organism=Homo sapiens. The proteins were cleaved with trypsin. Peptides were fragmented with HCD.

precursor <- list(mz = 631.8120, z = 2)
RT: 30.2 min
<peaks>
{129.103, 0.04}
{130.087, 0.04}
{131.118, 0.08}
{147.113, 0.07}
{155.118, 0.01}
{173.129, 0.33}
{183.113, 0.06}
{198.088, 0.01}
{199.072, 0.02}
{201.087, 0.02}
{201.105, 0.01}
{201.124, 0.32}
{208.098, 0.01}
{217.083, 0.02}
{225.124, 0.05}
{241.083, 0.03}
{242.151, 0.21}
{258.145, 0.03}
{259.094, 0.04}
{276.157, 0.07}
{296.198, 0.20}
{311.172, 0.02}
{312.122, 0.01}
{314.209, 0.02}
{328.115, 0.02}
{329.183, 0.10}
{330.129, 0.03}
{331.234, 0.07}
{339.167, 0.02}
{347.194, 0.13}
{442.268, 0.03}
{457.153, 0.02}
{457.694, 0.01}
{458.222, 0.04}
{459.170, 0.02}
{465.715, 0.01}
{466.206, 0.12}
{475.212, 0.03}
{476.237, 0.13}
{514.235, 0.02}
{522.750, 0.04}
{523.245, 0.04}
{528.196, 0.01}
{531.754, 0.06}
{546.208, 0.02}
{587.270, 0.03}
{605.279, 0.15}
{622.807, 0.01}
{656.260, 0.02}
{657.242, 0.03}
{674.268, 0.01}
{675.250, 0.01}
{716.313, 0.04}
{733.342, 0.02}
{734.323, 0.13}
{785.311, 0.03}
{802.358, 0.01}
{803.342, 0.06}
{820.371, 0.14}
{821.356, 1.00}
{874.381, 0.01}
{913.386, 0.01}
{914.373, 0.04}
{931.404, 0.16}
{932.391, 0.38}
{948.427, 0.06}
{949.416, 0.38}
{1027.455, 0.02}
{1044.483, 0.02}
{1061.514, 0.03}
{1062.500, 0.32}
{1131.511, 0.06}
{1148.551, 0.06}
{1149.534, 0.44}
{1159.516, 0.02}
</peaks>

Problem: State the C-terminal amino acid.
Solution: Lysine [K].

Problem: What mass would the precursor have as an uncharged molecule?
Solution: Evaluating 2 × (m/z − 1.00728) gives 1261.609 Da.

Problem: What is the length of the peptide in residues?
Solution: 11 amino acid residues.

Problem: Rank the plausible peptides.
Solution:
1. ISLQSQ(deam)EEAEK, 0.98

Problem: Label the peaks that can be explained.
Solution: {"129.103": "y1-H2O", "130.087": "y1-NH3", "147.113": "y1", "173.129": "a2", "183.113": "b2-H2O", "199.072": "SQ(deam)-H2O internal", "201.087": "EA internal", "201.124": "b2", "217.083": "SQ(deam) internal", "241.083": "Q(deam)E-H2O internal", "242.151": "LQ internal", "258.145": "y2-H2O", "259.094": "Q(deam)E internal", "276.157": "y2", "296.198": "b3-H2O", "312.122": "EEA-H2O internal", "314.209": "b3", "329.183": "y3-H2O", "330.129": "EEA internal", "347.194": "y3", "442.268": "b4", "458.222": "y4-H2O", "466.206": "y8-H2O 2+", "475.212": "y8 2+", "476.237": "y4", "522.750": "y9-H2O 2+", "523.245": "y9-NH3 2+", "531.754": "y9 2+", "587.270": "y5-H2O", "605.279": "y5", "622.807": "precursor-H2O 2+", "716.313": "y6-H2O", "734.323": "y6", "803.342": "y7-H2O", "821.356": "y7", "931.404": "y8-H2O", "932.391": "y8-NH3", "949.416": "y8", "1044.483": "y9-H2O", "1062.500": "y9", "1131.511": "y10-H2O", "1149.534": "y10"}